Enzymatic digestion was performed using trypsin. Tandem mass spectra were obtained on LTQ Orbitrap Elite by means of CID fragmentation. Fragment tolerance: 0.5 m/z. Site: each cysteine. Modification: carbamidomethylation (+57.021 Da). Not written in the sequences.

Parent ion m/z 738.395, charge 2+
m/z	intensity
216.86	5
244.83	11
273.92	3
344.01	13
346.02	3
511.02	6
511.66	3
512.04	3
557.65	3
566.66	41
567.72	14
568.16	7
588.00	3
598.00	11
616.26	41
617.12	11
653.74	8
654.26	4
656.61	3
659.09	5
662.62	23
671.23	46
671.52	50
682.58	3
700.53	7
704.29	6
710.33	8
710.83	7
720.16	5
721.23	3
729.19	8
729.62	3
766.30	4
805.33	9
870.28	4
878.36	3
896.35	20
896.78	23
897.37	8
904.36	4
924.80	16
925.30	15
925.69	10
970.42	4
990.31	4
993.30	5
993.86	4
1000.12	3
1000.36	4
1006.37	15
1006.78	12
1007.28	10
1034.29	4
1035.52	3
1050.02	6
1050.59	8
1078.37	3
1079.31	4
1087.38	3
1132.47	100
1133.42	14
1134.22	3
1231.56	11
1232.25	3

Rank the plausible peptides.
LMVPMVTEVSELK
Match confidence: 99%

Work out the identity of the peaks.
b2 (244.83), b3 (344.01), y10^2 (566.66), y11^2 (616.26), b6 (671.23), y6 (704.29), parent-18^2 (729.19), y7 (805.33), y8 (904.36), b9 (1000.36), b10 (1087.38), y10 (1132.47), y10 iso1 (1133.42), y11 (1231.56)

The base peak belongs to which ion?
m/z 1132.47: y10, the last 10 residues (PMVTEVSELK), charge 1+.

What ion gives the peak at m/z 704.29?
Ion y6 is the peak at m/z 704.29: the last 6 residues (EVSELK), charge 1+.

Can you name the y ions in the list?
y6, y7, y8, y10 and y11.